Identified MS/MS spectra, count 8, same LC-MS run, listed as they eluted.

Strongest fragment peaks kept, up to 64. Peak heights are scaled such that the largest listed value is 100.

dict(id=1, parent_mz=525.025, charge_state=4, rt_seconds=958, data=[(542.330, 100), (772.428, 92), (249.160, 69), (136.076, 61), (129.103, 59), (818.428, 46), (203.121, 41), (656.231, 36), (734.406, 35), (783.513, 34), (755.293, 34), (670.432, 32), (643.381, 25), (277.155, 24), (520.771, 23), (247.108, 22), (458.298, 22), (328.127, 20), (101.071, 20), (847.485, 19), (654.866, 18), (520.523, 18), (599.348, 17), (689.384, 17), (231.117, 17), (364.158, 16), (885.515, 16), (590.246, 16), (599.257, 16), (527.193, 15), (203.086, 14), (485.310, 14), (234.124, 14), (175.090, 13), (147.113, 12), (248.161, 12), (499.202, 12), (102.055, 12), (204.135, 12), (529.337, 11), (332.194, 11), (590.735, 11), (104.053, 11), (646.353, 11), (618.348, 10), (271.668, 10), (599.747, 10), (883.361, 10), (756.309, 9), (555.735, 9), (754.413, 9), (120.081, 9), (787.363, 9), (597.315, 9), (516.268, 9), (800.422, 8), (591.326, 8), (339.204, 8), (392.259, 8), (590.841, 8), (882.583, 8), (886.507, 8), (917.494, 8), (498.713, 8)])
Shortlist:
- QYDHEVQNNSVIKPLQGK | 0.99
Mods: none
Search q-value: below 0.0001
Species: Methanococcus maripaludis
Order taken from the database: Q1-Q7, P14-L15
Ion assignments: 542.330: y5; 136.076: Imm-Y; 129.103: y1-H2O; 656.231: b5-NH3; 783.513: y7; 755.293: b6-NH3; 670.432: y6; 520.771: p-NH3^4; 328.127: b5-H2O^2; 101.071: a1; 654.866: y12-NH3^2; 520.523: p-H2O^4; 599.348: y11^2; 599.257: b10-H2O^2; 527.193: b4-NH3; 485.310: y9^2; 147.113: y1; 499.202: b8-NH3^2; 102.055: Imm-E; 204.135: y2; 332.194: y3; 271.668: y5^2; 599.747: b10-NH3^2; 883.361: b7-NH3; 555.735: b9-H2O^2; 339.204: int(PLQ); 392.259: y7^2; 590.841: y11-NH3^2; 882.583: y8; 498.713: b8-H2O^2
Looks chimeric with: MVEAGALETK [z=2] - 231.117: b2; 248.161: y2; 618.348: y6; 689.384: y7; 818.428: y8; 917.494: y9

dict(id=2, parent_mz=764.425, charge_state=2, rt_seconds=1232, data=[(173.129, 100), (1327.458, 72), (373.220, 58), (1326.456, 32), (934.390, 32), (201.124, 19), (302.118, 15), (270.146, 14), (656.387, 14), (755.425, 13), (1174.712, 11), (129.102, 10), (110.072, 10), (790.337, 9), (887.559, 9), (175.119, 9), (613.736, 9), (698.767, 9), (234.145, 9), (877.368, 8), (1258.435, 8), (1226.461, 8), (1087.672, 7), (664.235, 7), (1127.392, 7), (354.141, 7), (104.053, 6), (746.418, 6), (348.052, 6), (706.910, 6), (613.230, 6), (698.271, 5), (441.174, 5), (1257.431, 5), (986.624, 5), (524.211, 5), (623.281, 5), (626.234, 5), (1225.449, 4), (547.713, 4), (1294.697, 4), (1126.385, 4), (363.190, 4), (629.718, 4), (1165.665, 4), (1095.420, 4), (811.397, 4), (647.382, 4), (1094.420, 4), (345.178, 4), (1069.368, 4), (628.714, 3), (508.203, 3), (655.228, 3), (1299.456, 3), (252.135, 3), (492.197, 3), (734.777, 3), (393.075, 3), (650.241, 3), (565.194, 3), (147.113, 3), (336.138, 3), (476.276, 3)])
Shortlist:
- DTHSTVGLKLIESK | 0.99
Mods: none
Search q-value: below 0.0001
Species: Methanococcus maripaludis
Order taken from the database: G7-L8, K9-L10
Ion assignments: 656.387: y12^2; 755.425: p-H2O^2; 1174.712: y11; 129.102: y1-H2O; 110.072: Imm-H; 887.559: y8; 234.145: y2; 1087.672: y10; 354.141: b3; 706.910: y13^2; 441.174: b4; 986.624: y9; 524.211: b5-H2O; 623.281: b6-H2O; 1294.697: b12; 363.190: y3; 1165.665: b11; 811.397: b8; 647.382: y12-H2O^2; 345.178: y3-H2O; 147.113: y1; 476.276: y4

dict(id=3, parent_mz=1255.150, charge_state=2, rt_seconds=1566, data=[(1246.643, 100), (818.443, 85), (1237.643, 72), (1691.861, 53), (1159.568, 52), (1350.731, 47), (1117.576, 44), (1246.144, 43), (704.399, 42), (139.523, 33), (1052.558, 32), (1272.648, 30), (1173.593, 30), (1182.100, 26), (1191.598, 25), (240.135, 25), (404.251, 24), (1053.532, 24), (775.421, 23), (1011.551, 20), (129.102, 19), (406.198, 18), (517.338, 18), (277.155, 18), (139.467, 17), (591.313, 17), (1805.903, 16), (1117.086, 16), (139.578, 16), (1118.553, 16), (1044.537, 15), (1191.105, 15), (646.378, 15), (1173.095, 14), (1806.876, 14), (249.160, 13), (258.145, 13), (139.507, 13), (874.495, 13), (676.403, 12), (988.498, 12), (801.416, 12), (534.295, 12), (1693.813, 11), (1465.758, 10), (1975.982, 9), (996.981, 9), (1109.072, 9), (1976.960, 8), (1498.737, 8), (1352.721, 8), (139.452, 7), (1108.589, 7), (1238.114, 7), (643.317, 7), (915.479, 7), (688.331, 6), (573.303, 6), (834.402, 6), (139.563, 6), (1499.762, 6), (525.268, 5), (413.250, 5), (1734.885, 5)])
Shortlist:
- YLEKGLNPEDLPEHVEELKEK | 0.99
Mods: none
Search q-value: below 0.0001
Species: Methanococcus maripaludis
Order taken from the database: Y1-L2, P12-E13
Ion assignments: 1246.643: p-NH3^2; 818.443: b7; 1237.643: y10; 1691.861: y14; 1159.568: b10; 1350.731: y11; 1117.576: b19^2; 1246.144: p-H2O^2; 704.399: b6; 1052.558: y18^2; 1272.648: b11; 1173.593: b20-H2O^2+i; 1182.100: b20^2; 404.251: y3; 1053.532: b18^2; 775.421: y6; 1011.551: y8; 129.102: y1-H2O; 406.198: b3; 517.338: y4; 277.155: b2; 591.313: b5; 1805.903: y15; 1117.086: y19^2; 1044.537: b9; 646.378: y5; 1173.095: b20-H2O^2; 249.160: a2; 258.145: y2-H2O; 874.495: y7; 676.403: a6; 988.498: y17^2; 801.416: b7-NH3; 534.295: b4; 1465.758: y12; 1975.982: y17; 996.981: b17^2; 1109.072: b19-NH3^2; 1498.737: b13; 915.479: b8; 573.303: b5-H2O; 413.250: int(KGLN); 1734.885: b15

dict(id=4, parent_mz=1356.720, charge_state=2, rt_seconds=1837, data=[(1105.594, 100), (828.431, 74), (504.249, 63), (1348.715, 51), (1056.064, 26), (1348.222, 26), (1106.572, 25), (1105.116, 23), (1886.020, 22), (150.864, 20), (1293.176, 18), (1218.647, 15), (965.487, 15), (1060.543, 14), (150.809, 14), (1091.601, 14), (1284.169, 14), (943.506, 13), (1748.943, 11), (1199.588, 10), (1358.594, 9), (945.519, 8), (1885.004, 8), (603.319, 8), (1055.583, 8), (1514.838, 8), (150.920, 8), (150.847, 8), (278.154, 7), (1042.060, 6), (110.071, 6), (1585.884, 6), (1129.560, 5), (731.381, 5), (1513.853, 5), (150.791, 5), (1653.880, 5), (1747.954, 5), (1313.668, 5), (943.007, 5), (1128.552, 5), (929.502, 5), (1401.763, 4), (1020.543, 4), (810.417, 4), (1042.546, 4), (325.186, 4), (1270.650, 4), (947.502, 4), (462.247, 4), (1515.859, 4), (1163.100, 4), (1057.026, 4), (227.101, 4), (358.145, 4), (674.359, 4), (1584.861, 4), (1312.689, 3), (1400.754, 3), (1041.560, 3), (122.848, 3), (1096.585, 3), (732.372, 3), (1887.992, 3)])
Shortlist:
- IFKDLGRDDLNIIAYHPGAVPEMK | 0.99
Mods: none
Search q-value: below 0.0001
Species: Methanococcus maripaludis
Order taken from the database: I1-D8, L10-I12, P21-E22, M23-K24
Ion assignments: 828.431: y8; 504.249: y4; 1348.715: p-NH3^2+i; 1348.222: p-NH3^2; 965.487: y9; 1060.543: b9; 1199.588: y11; 945.519: b8; 1885.004: b16; 603.319: y5; 278.154: y2; 110.071: Imm-H; 1129.560: y10+i; 731.381: y7; 1513.853: b13; 1747.954: b15; 943.007: b16^2; 1128.552: y10; 1401.763: b12+i; 810.417: y8-H2O; 1042.546: b9-H2O; 325.186: int(PGAV); 1270.650: b11-NH3; 358.145: int(PEM); 674.359: y6; 1584.861: b14; 1312.689: y12; 1400.754: b12; 1096.585: b20-NH3^2

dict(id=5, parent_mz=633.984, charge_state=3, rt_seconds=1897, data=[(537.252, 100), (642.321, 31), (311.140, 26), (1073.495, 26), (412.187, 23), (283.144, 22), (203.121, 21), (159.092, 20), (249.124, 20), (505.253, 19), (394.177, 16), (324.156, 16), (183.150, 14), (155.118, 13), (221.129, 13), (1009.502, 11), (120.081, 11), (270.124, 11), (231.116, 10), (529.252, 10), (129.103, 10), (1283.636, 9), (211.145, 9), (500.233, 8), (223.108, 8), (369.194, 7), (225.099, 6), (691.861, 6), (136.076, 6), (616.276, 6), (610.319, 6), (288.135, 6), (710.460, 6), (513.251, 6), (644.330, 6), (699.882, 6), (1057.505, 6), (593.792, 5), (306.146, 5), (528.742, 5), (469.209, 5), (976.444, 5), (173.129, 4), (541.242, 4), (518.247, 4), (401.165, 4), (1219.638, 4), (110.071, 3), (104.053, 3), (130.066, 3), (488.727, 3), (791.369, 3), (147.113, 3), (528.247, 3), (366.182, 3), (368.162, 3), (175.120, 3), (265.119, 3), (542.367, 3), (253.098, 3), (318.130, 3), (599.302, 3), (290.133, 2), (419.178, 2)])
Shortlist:
- VMWTVPLPGQM[+15.9949]GFHQR | 0.99
Mods: oxidation on M11
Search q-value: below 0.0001
Species: Methanococcus maripaludis
Order taken from the database: V1-M2, W3-T4, G9-Q10, G12-Q15
Ion assignments: 537.252: y9^2; 642.321: y11^2; 1073.495: y9; 203.121: a2; 159.092: Imm-W; 505.253: y9-CH4SO^2; 183.150: int(PL-CO); 1009.502: y9-CH4SO; 120.081: Imm-F; 270.124: int(WT-H2O); 231.116: b2; 1283.636: y11; 211.145: int(PL); 500.233: b4-H2O; 691.861: y12^2; 610.319: y11-CH4SO^2; 288.135: int(WT); 644.330: y5; 593.792: y10^2; 528.742: y9-NH3^2; 976.444: y8; 518.247: b4; 401.165: int(MWT-H2O); 1219.638: y11-CH4SO; 110.071: Imm-H; 104.053: Imm-M; 488.727: y8^2; 791.369: y6; 175.120: y1; 318.130: int(MW); 599.302: b5-H2O; 290.133: int(MW-CO); 419.178: int(MWT)

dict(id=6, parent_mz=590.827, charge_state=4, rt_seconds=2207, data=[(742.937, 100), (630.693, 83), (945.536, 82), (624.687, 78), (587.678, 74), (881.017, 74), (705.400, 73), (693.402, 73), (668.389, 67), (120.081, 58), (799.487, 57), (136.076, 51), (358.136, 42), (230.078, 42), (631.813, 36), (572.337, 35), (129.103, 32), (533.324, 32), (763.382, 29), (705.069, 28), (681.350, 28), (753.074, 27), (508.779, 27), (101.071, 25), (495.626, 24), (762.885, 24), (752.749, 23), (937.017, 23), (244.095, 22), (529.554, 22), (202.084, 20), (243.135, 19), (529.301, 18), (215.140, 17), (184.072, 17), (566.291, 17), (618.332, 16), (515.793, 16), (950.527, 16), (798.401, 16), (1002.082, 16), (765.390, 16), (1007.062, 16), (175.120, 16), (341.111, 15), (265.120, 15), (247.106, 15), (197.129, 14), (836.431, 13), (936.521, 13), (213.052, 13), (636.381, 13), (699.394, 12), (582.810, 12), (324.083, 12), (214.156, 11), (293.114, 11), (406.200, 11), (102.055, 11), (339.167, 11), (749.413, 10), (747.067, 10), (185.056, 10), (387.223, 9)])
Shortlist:
- NDQIEYIVNKLKEQINSRR | 0.99
Mods: none
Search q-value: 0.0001
Order taken from the database: K12-E13, Q14-R18
Ion assignments: 742.937: y12^2; 630.693: y15^3; 945.536: y15^2; 587.678: y14^3; 881.017: y14^2; 693.402: y11^2; 668.389: y16^3; 799.487: y13^2; 136.076: Imm-Y; 358.136: b3; 230.078: b2; 572.337: y9^2; 533.324: y13^3; 101.071: Imm-Q; 495.626: y12^3; 937.017: y15-NH3^2; 244.095: int(DQ); 202.084: a2; 243.135: int(IE); 215.140: int(IE-CO); 515.793: y8^2; 1002.082: y16^2; 175.120: y1; 341.111: b3-NH3; 265.120: int(EY-CO); 936.521: y15-H2O^2; 213.052: b2-NH3; 636.381: y10^2; 293.114: int(EY); 406.200: int(IEY); 102.055: Imm-E; 749.413: y18^3; 387.223: y6^2

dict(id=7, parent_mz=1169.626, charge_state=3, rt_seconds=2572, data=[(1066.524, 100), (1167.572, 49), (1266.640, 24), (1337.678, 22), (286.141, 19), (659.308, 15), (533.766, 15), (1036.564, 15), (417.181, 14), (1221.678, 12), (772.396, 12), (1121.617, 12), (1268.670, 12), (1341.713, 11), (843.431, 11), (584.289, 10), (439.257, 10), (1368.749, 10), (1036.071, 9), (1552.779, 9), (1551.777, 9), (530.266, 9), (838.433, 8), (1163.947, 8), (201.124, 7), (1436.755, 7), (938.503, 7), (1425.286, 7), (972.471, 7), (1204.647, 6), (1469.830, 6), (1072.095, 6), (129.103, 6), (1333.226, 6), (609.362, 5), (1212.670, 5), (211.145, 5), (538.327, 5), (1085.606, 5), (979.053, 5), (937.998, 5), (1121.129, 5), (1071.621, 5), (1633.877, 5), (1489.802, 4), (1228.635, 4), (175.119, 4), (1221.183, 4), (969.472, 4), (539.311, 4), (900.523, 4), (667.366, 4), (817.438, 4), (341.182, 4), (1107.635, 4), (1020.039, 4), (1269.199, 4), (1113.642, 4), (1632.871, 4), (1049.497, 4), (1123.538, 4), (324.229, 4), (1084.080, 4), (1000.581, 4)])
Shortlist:
- DIGMLELAEKAGIKYPLIDVAVTPMGNGAGHAVR | 0.99
Mods: none
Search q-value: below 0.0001
Species: Methanococcus maripaludis
Order taken from the database: D1-G3, K10-G12, K14-Y15, P16-I18, G26-N27, G28-A29, G30-V33
Ion assignments: 1066.524: y11; 1167.572: y12; 1266.640: y13; 1337.678: y14; 286.141: b3; 659.308: b6; 533.766: y11^2; 1036.564: b19^2+i; 417.181: b4; 772.396: b7; 1341.713: b13; 843.431: b8; 584.289: y12^2; 439.257: int(PLID); 1036.071: b19^2; 1552.779: y16+i; 1551.777: y16; 530.266: b5; 838.433: y9; 1163.947: p-NH3^3; 201.124: a2; 1436.755: y15; 938.503: y19^2+i; 972.471: b9; 609.362: int(PLIDVA); 1212.670: b23-NH3^2; 211.145: int(PL); 538.327: int(PLIDV); 1085.606: b20^2; 937.998: y19^2; 1121.129: b21^2; 1633.877: b15+i; 1228.635: b12; 175.119: y1; 1221.183: b23^2; 969.472: y10; 539.311: y5; 667.366: y7; 1632.871: b15; 1049.497: y11-NH3; 324.229: int(PLI)

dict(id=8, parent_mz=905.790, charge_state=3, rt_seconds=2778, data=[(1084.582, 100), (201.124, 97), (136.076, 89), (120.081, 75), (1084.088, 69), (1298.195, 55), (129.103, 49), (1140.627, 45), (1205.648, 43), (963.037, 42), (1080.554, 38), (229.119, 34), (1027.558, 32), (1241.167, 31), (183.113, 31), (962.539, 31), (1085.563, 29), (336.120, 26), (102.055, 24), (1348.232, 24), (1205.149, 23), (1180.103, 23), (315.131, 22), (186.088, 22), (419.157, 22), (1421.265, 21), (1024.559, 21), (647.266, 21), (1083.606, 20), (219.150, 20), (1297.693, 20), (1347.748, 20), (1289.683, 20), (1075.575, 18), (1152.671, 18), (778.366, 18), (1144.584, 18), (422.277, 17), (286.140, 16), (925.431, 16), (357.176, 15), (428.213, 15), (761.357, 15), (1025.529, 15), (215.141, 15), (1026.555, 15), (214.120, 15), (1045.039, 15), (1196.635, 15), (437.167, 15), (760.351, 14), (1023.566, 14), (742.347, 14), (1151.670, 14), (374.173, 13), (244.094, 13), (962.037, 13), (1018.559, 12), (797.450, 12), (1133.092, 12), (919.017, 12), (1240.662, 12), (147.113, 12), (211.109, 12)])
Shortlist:
- GDLAAQAEDMGLTVIRQEELEELGK | 0.90
Mods: none
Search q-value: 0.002
Species: Methanococcus maripaludis
Order taken from the database: G1-L3, E8-G24
Ion assignments: 129.103: y1-H2O; 1080.554: y19^2; 102.055: Imm-E; 1180.103: y21^2; 1144.584: y20^2; 286.140: b3; 357.176: b4; 428.213: b5; 1045.039: y18^2; 147.113: y1
Looks chimeric with: EVYGDTIFVNAEINESLESELLKDLNMKFKK [z=4] - 229.119: b2; 422.277: y3; 778.366: b7; 925.431: b8; 1023.566: y8; 1151.670: y9

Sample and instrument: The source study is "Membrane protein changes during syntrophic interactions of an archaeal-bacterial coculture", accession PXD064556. Species in the dataset: Nitratidesulfovibrio vulgaris str. Hildenborough and Methanococcus maripaludis S2. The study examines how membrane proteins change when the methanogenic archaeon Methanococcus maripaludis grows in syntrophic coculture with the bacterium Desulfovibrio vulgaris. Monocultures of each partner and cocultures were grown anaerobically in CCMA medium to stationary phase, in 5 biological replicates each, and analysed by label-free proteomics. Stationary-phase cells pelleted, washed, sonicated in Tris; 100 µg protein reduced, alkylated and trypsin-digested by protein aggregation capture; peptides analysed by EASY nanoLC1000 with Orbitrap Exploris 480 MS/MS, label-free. Sample details: treatment: monoculture; material: whole cells; medium: CCMA medium, anaerobic, 37 °C; time: stationary phase. The enzyme used for digestion was trypsin. Fragmentation by HCD; spectra measured on Orbitrap Exploris 480.